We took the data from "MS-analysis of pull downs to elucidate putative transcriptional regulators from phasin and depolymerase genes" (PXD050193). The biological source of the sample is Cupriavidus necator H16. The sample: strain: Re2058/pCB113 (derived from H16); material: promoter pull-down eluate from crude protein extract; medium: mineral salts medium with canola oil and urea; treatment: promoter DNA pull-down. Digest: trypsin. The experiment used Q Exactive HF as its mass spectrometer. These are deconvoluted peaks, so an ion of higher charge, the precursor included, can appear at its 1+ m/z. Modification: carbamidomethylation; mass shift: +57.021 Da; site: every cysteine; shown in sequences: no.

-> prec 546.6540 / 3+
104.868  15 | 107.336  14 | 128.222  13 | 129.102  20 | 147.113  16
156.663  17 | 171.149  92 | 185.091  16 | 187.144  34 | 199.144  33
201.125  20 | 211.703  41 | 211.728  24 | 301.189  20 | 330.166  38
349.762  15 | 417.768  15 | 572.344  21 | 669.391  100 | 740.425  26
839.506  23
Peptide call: VVTLDLGTVAPSLAGPK, probability 90%
Monoisotopic mass: 1636.9400 Da; Precursor error: +0.1 ppm; Share of listed intensity explained: 69%; Bonds covered: 7 of 16; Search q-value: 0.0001; Source protein: Aconitate hydratase (acnA, Q0K8F1); Location: 360-376; Species: Cupriavidus necator; Precursor neutral mass: 1636.940 Da; Residues whose order the peaks leave open: T3-T8, S12-A14, G15-P16
Labelled peaks: y1 (147.113) | y3 (301.189) | y6 (572.344) | y7 (669.391) | y8 (740.425) | y9 (839.506) | b2 (199.144) | y1-H2O (129.102) | a2 (171.149) | PS internal (185.091) | VT internal (201.125) | TLD internal (330.166)